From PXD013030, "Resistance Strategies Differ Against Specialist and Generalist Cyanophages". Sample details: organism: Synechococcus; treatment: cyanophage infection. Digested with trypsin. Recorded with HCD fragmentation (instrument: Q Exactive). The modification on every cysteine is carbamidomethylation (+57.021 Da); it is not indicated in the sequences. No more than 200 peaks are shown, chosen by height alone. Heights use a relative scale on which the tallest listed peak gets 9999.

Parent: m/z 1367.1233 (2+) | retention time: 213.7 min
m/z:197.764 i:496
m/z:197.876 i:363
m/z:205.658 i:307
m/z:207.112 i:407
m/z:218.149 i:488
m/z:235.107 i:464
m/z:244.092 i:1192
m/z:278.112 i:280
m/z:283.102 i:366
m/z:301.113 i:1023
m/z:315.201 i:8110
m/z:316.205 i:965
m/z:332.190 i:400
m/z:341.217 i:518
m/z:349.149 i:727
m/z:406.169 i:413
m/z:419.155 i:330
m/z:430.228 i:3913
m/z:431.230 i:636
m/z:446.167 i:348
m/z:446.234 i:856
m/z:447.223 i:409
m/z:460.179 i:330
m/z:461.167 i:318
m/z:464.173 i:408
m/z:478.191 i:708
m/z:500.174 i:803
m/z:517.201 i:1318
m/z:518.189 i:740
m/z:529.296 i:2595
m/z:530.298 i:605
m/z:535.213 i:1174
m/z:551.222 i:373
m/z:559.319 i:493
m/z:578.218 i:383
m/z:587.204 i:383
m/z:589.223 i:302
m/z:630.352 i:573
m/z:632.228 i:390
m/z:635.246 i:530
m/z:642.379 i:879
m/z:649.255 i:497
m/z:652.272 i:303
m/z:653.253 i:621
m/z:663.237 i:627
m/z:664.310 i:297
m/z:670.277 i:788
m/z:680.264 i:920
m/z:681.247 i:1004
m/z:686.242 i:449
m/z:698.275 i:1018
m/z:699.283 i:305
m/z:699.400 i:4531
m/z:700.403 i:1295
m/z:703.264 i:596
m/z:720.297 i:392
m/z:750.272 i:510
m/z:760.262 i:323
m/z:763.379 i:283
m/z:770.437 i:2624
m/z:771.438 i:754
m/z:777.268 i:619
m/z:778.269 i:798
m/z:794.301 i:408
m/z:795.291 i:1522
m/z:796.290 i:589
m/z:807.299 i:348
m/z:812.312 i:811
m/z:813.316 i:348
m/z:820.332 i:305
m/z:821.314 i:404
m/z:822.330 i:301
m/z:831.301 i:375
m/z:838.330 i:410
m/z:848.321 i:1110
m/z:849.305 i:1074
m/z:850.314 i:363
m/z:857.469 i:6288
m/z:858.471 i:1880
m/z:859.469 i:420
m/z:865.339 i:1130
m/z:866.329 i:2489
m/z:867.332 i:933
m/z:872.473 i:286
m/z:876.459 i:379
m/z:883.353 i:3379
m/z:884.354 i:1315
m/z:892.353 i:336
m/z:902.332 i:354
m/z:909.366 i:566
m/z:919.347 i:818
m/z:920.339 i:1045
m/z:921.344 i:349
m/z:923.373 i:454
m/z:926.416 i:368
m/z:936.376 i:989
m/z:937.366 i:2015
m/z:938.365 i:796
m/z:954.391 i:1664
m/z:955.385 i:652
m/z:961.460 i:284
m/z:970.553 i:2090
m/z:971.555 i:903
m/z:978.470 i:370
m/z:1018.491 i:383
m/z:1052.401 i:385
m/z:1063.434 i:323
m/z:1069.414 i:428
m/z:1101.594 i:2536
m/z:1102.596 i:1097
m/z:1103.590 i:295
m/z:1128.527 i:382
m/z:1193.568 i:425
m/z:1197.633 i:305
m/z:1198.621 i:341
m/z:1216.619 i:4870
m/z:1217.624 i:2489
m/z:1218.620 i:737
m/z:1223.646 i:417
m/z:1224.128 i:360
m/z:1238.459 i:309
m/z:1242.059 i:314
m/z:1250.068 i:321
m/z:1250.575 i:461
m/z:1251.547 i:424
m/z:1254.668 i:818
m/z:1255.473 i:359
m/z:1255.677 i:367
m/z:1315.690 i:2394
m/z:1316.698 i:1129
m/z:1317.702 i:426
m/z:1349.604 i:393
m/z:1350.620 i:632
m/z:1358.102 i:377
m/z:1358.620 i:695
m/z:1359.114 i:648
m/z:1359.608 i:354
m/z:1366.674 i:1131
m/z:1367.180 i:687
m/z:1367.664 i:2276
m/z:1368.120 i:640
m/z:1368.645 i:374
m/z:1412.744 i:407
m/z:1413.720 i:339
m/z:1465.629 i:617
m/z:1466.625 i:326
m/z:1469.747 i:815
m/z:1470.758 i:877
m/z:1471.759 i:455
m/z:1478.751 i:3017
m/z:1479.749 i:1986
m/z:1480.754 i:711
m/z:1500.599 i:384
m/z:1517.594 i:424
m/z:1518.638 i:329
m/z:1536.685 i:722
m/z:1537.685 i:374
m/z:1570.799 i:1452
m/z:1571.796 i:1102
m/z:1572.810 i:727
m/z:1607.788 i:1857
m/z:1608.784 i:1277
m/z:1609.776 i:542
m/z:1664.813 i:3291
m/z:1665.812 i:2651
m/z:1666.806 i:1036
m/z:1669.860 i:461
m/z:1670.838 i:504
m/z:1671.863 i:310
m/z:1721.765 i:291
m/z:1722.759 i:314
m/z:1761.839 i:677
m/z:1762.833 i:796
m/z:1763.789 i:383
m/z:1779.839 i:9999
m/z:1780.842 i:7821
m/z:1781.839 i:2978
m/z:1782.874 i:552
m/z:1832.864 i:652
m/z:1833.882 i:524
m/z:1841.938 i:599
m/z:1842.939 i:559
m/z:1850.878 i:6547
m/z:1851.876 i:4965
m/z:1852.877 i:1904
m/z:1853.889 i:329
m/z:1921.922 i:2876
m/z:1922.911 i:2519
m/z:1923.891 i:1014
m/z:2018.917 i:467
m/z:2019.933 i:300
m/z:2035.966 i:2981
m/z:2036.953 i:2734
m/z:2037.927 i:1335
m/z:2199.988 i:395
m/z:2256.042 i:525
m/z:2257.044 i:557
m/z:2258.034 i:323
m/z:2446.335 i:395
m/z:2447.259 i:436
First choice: SFNEGYNAAN[Deamidated]GEYVDMLSAGIVDPAK
Match confidence: near certain
Modified residues: deamidation on N10; Chemical formula: C119H177N29O43S; Theoretical neutral mass: 2732.2276 Da; Mass error: +1.6 ppm; Intensity explained: 75%; Measured neutral mass: 2732.232 Da
Explained peaks:
207.112,a2
218.149,y2
235.107,b2
244.092,internal NE
278.112,internal YN
283.102,internal NEG-H2O
301.113,internal NEG
315.201,y3
316.205,y3 iso1
341.217,internal AGIV
349.149,b3
406.169,internal GYNA
430.228,y4
431.230,y4 iso1
460.179,b4-H2O
461.167,b4-NH3
464.173,internal NEGY
478.191,b4
517.201,b5-H2O
518.189,b5-NH3
529.296,y5
530.298,y5 iso1
535.213,b5
642.379,y6
670.277,a6
680.264,b6-H2O
681.247,b6-NH3
698.275,b6
699.283,b6 iso1
699.400,y7
700.403,y7 iso1
770.437,y8
771.438,y8 iso1
794.301,b7-H2O
795.291,b7-NH3
796.290,b7-NH3 iso1
812.312,b7
813.316,b7 iso1
857.469,y9
858.471,y9 iso1
859.469,y9 iso2
865.339,b8-H2O
866.329,b8-NH3
867.332,b8-NH3 iso1
883.353,b8
884.354,b8 iso1
936.376,b9-H2O
937.366,b9-NH3
938.365,b9-NH3 iso1
954.391,b9
961.460,y19²⁺
970.553,y10
971.555,y10 iso1
1018.491,y20²⁺
1052.401,b10-NH3
1069.414,b10
1101.594,y11
1102.596,y11 iso1
1103.590,y11 iso2
1128.527,y22²⁺
1216.619,y12
1217.624,y12 iso1
1218.620,y12 iso2
1238.459,b12-NH3
1250.068,y24²⁺
1250.575,y24²⁺ iso1
1255.473,b12
1315.690,y13
1316.698,y13 iso1
1317.702,y13 iso2
1358.102,p-H2O²⁺
1478.751,y14
1479.749,y14 iso1
1480.754,y14 iso2
1500.599,b14-NH3
1607.788,y15
1608.784,y15 iso1
1609.776,y15 iso2
1664.813,y16
1665.812,y16 iso1
1666.806,y16 iso2
1761.839,y17-H2O
1762.833,y17-H2O iso1
1779.839,y17
1780.842,y17 iso1
1781.839,y17 iso2
1832.864,y18-H2O
1833.882,y18-H2O iso1
1850.878,y18
1851.876,y18 iso1
1852.877,y18 iso2
1853.889,y18 iso3
1921.922,y19
1922.911,y19 iso1
2018.917,y20-NH3
2019.933,y20-NH3 iso1
2035.966,y20
2036.953,y20 iso1
2256.042,y22
2257.044,y22 iso1
2258.034,y22 iso2